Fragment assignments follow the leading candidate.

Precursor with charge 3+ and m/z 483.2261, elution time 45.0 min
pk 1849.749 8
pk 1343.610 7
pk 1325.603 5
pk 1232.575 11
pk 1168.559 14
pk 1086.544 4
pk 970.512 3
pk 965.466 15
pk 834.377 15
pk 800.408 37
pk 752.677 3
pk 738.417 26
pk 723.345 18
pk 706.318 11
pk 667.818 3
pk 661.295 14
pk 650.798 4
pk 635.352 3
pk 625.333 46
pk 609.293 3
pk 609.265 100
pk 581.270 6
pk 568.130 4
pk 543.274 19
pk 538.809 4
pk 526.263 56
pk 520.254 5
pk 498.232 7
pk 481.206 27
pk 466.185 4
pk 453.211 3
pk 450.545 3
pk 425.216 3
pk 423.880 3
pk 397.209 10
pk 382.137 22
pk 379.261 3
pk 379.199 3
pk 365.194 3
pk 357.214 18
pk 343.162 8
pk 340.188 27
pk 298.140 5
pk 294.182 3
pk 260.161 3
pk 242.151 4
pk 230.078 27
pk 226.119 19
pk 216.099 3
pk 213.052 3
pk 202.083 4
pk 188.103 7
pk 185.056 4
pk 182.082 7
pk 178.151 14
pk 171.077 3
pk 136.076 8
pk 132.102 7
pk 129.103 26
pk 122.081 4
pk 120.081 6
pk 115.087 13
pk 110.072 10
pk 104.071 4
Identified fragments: 182.082 y1; 800.408 y6; 970.512 y8; 543.274 y9²⁺; 1232.575 y10; 216.099 b2; 188.103 a2; 110.072 immonium H; 136.076 immonium Y
Rank 1: NTM(+15.99)DAVPRIDHY, probability 0.90
PTMs: oxidation on M3
Explained intensity: 14%
Source protein: Solute carrier family 12 member 2 (SLC12A2, P55011)
Protein positions: 216-227
Organism: Homo sapiens
Observed mass: 1446.656 Da

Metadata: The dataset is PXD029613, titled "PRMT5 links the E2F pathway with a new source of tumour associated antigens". The sample under study is from Homo sapiens. Immunopeptidomics of HLA class I peptides from HCT116 colon cancer cells treated with the PRMT5 inhibitor T1-44 or DMSO vehicle. The aim is to find retained-intron-derived peptides presented on MHC class I after PRMT5 inhibition. Conditions of this sample: strain: HCT116; material: colon cancer cells. No enzymatic digestion preceded the measurement of these peptides. MS instrument: Orbitrap Fusion Lumos.